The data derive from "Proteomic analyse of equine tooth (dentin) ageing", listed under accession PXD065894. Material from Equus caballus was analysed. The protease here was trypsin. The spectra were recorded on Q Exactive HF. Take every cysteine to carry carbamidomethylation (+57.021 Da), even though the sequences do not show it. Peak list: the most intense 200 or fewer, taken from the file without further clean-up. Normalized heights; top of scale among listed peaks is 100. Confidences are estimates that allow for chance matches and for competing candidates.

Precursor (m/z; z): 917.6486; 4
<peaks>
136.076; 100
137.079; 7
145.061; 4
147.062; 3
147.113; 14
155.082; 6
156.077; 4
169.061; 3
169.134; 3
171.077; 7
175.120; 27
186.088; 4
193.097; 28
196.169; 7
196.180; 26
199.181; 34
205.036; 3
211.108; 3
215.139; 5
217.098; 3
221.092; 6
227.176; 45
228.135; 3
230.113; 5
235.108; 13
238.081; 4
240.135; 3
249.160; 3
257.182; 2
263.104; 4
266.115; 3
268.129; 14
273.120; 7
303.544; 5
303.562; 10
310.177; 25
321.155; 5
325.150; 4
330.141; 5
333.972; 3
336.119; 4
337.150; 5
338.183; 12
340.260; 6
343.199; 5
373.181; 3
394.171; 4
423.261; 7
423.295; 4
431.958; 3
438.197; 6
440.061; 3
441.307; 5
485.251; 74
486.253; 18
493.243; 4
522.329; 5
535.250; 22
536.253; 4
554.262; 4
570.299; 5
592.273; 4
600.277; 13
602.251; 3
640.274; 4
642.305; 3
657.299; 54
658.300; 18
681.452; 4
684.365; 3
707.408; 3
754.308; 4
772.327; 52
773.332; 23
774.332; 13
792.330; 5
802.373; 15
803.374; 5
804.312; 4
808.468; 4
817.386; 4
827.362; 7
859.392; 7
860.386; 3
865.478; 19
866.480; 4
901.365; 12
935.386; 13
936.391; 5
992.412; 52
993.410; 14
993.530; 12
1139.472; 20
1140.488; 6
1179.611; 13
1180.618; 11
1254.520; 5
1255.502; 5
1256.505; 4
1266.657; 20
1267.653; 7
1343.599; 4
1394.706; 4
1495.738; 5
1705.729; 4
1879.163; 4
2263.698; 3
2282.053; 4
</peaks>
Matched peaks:
136.076,immonium Y
137.079,immonium Y isotope
145.061,b2
155.082,internal GP
171.077,internal GP(ox)
175.120,y1
186.088,internal QG
193.097,internal GY-CO
211.108,internal PP(ox)
221.092,internal GY
235.108,internal DF-CO
263.104,internal DF
268.129,internal P(ox)GP
273.120,b3
321.155,y2-NH3
325.150,internal GPP(ox)G
330.141,b4
336.119,internal GYD
338.183,y2
438.197,internal P(ox)GPP(ox)G
485.251,y3
486.253,y3 isotope
493.243,internal PPGPSG
535.250,internal P(ox)GPP(ox)GP
536.253,internal P(ox)GPP(ox)GP isotope
600.277,y4
602.251,b7
640.274,y5-NH3
657.299,y5
658.300,y5 isotope
772.327,y6
773.332,y6 isotope
774.332,y6 2nd isotope
827.362,b10
935.386,y7
936.391,y7 isotope
992.412,y8
993.410,y8 isotope
1139.472,y9
Possible sequences:
#1 GSQGSQGPAGP(ox)P(ox)GPP(ox)GPP(ox)GPPGPSGGGYDFGYDGDFYR [0.10]
#2 GSQGSQGPAGP(ox)P(ox)GPP(ox)GPPGPP(ox)GPSGGGYDFGYDGDFYR [0.10]
#3 GSQGSQGPAGPP(ox)GP(ox)P(ox)GPP(ox)GPPGPSGGGYDFGYDGDFYR [0.10]
#4 GSQGSQGPAGPP(ox)GP(ox)P(ox)GPPGPP(ox)GPSGGGYDFGYDGDFYR [0.10]
Neutral mass: 3666.565 Da